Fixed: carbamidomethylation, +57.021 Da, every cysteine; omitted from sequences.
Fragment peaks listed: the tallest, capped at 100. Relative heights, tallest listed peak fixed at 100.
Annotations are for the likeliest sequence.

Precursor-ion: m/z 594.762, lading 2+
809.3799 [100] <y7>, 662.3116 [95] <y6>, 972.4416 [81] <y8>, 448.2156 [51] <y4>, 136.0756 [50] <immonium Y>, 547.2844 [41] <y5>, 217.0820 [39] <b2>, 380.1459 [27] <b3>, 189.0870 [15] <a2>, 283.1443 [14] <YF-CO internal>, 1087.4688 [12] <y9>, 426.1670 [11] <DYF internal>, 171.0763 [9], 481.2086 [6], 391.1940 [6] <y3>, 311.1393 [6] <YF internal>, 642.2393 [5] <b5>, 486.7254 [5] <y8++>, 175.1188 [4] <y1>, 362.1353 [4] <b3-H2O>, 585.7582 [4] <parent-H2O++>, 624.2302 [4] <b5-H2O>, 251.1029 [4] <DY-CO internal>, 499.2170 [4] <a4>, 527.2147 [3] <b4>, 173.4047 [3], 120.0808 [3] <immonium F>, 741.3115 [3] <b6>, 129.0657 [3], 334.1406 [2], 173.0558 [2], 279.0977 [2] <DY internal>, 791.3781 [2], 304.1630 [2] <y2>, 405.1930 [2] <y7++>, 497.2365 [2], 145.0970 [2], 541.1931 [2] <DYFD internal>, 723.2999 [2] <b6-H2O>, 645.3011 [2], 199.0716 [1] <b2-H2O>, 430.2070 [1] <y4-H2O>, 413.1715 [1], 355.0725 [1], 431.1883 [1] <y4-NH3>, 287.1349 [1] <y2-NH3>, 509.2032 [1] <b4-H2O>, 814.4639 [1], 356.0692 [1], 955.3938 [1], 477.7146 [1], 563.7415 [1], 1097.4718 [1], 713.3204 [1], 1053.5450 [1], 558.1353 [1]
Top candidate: TDYFDVGSER
How sure: secure
Formula: C51H73N13O20 | Theoretical neutral mass: 1187.5095 Da | Intensity explained: 93% | Bonds covered: 9 of 9 | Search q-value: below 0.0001 | Protein match: Uncharacterized protein (FEAC_03810, A0A0D8FXK9) | Position in protein: 74-83 | Organism: Ferrimicrobium acidiphilum | Stretches of unproven order: none

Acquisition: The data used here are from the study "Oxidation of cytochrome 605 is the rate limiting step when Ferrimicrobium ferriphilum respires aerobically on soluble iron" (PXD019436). The biological material was derived from Ferrimicrobium acidiphilum DSM 19497. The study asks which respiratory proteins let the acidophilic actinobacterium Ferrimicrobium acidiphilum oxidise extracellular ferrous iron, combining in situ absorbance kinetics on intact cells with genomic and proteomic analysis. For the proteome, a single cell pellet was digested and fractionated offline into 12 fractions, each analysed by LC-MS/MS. Sample details: strain: DSM 19497; material: cells. Enzyme used for proteolysis: trypsin. How were the spectra acquired? On Orbitrap Fusion, using HCD.